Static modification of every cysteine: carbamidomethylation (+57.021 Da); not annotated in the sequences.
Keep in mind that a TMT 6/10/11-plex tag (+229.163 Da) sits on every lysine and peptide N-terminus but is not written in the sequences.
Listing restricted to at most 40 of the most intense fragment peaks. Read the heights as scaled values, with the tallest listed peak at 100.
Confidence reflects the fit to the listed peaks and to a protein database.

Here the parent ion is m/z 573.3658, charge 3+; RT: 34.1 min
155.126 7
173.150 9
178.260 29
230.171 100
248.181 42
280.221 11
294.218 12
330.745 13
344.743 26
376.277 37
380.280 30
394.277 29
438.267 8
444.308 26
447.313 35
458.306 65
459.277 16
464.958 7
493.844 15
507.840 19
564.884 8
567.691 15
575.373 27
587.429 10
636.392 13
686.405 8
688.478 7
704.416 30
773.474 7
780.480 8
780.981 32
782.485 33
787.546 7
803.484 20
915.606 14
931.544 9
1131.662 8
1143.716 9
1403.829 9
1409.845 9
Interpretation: KTVQVEQAK (firm, 99%)
Mods: only the fixed ones; Elemental formula: C68[13C]12H139N16[15N]3O21; Precursor error: +2.9 ppm; Bond coverage: 8 of 8; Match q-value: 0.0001; Observed mass: 1717.076 Da; Order not fixed by the main ion series: none
Identified fragments: whole tag at 230.171; b1^2 at 294.218; b2^2 at 344.743; y1 at 376.277; b3^2 at 394.277; y2 at 447.313; b4^2 at 458.306; b5^2 at 507.840; prec-NH3^3 at 567.691; y3 at 575.373; b1 at 587.429; b7^2 at 636.392; y4-H2O at 686.405; b2 at 688.478; y4 at 704.416; b3 at 787.546; y5 at 803.484; b4 at 915.606; y6 at 931.544; y8 at 1131.662; b6 at 1143.716

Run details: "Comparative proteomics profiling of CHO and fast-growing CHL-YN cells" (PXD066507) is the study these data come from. The sample comes from Cricetulus griseus. Experimental condition: tmt channels: CHO-K1-IgG cells, CHL-YN-IgG cells, lung tissue (triplicates); fraction: 24. Cleavage enzyme: trypsin. Data were collected with HCD fragmentation on Orbitrap Fusion Lumos.